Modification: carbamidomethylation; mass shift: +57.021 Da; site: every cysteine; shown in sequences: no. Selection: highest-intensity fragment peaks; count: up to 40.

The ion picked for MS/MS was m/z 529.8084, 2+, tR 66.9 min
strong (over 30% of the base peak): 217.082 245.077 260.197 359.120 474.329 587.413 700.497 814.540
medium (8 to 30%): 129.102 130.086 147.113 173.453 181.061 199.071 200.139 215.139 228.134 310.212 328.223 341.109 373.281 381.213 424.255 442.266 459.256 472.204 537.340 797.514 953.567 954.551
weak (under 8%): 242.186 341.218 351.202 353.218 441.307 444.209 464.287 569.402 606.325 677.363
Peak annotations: 147.113 is y1; 260.197 is y2; 373.281 is y3; 474.329 is y4; 587.413 is y5; 700.497 is y6; 814.540 is y7; 245.077 is b2; 359.120 is b3; 472.204 is b4; 129.102 is y1-H2O; 130.086 is y1-NH3; 242.186 is y2-H2O; 569.402 is y5-H2O; 797.514 is y7-NH3; 341.109 is b3-H2O; 217.082 is a2; 444.209 is a4; 200.139 is NI-CO internal; 215.139 is LT internal; 228.134 is NI internal; 310.212 is ILT-H2O internal; 328.223 is ILT internal; 341.218 is NIL internal; 441.307 is ILTI internal; 442.266 is NILT internal
Proposed peptides:
* DENILTILK (confidence 99%)
Calculated monoisotopic mass: 1057.6019 Da | Precursor mass error: +0.3 ppm | Matched intensity: 82% | Backbone bonds with an ion: 7 of 8 | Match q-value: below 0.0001 | Stretches of unproven order: D1-E2

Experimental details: The study covers Sulfurospirillum multivorans and Sulfurospirillum cavolei NBRC 109482. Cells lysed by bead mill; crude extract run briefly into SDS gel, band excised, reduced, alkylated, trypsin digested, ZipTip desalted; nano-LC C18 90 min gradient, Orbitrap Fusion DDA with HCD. Recorded for this sample: material: cells; extract: crude extract, short SDS gel cleanup. Cleavage enzyme: trypsin. Tandem mass spectra were obtained on Orbitrap Fusion by means of HCD fragmentation.